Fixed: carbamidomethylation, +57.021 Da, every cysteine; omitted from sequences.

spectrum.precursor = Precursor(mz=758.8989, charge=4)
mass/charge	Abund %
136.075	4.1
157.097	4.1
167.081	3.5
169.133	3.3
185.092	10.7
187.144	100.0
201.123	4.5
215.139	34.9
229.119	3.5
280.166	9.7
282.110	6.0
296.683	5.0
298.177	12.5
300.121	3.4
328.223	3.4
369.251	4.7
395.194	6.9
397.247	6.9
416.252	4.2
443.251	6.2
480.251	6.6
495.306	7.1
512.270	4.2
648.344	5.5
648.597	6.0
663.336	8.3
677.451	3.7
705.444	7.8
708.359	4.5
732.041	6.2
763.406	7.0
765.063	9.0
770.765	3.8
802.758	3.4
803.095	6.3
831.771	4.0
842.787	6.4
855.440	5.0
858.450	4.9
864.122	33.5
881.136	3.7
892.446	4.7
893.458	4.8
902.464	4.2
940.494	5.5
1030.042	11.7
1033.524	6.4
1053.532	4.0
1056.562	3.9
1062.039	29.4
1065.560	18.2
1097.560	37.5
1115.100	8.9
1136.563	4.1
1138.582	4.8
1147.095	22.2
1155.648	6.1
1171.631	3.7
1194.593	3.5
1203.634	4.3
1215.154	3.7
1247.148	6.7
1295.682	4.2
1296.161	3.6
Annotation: 136.075 Imm-Y, 157.097 internal PS-CO, 167.081 internal PS-H2O, 185.092 internal PS, 187.144 a_2, 201.123 internal SL, 215.139 b_2, 229.119 internal LD, 280.166 internal PSL-H2O, 282.110 internal DPS-H2O, 298.177 internal PSL, 300.121 internal DPS, 328.223 b_3, 397.247 internal PSLV, 416.252 y_4-CH4SO, 443.251 b_4, 480.251 y_4, 663.336 y_12-NH3²⁺, 708.359 y_6, 732.041 y_20³⁺, 765.063 y_21³⁺, 802.758 y_22³⁺, 803.095 y_22³⁺ isotope, 831.771 y_23³⁺, 855.440 y_7, 864.122 y_24³⁺, 902.464 y_25³⁺, 1030.042 y_19-CH4SO²⁺, 1033.524 y_18²⁺, 1053.532 y_9-NH3, 1062.039 y_19²⁺, 1065.560 y_20-CH4SO²⁺, 1097.560 y_20²⁺, 1115.100 y_21-CH4SO²⁺, 1138.582 y_21-NH3²⁺, 1147.095 y_21²⁺, 1171.631 y_22-CH4SO²⁺, 1203.634 y_22²⁺, 1215.154 y_23-CH4SO²⁺, 1247.148 y_23²⁺, 1295.682 y_24²⁺
Top hit: TLLDPSLVAGFTVRYGNTGSKFIDM(ox)SVK
Posterior probability: 90%
Alternative assignments: -
Modifications: oxidation on M25; Molecular formula: C136H218N34O42S; Share of listed intensity explained: 80%; Cleavages seen: 12 of 27; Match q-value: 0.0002; Precursor neutral mass: 3031.566 Da

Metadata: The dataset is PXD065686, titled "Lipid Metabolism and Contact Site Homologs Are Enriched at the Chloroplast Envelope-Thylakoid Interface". The sample is from Lathyrus oleraceus. Sample conditions: material: chloroplast membrane fraction; extract: sucrose gradient membrane fraction, in-gel tryptic digest. The protease used was trypsin. The mass spectrometer used for acquisition was Orbitrap Eclipse.